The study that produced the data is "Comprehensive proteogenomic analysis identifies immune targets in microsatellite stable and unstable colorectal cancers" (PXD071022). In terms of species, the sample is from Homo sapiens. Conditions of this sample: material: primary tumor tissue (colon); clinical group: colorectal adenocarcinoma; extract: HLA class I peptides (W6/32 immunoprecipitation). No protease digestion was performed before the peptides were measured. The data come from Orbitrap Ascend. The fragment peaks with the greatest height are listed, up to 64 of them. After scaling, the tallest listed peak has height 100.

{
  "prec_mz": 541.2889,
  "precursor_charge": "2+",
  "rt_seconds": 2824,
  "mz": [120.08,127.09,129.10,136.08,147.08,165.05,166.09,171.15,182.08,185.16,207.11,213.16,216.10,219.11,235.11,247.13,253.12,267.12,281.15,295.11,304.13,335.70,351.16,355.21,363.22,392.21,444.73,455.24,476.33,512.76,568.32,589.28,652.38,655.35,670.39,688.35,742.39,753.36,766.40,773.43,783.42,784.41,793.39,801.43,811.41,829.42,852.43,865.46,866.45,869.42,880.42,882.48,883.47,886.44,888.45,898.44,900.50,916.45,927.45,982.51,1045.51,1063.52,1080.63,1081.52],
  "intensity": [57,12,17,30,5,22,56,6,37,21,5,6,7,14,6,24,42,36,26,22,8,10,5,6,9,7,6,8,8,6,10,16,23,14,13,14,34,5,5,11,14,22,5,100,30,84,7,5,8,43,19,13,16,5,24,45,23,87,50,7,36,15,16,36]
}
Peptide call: VLKNNTMVY (prob. 0.99)
Mods: none
Theoretical neutral mass: 1080.5638 Da
Error: -0.5 ppm
Bonds covered: 5 of 8
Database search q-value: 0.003
Measured neutral mass: 1080.563 Da
Labelled peaks: 182.08 (y1), 281.15 (y2), 869.42 (y7), 982.51 (y8), 213.16 (b2), 670.39 (b6), 335.70 (b6^2+), 801.43 (b7), 900.50 (b8), 652.38 (b6-18), 783.42 (b7-18), 784.41 (b7-17), 392.21 (b7-18^2+), 882.48 (b8-18), 883.47 (b8-17), 185.16 (a2), 773.43 (a7), 136.08 (immonium Y)
Probable second peptide in the scan: GPGSRISSSSF (2+), giving 166.09 (y1), 253.12 (y2), 455.24 (b5), 568.32 (b6), 655.35 (b7), 742.39 (b8), 829.42 (b9), 916.45 (b10), 927.45 (y9)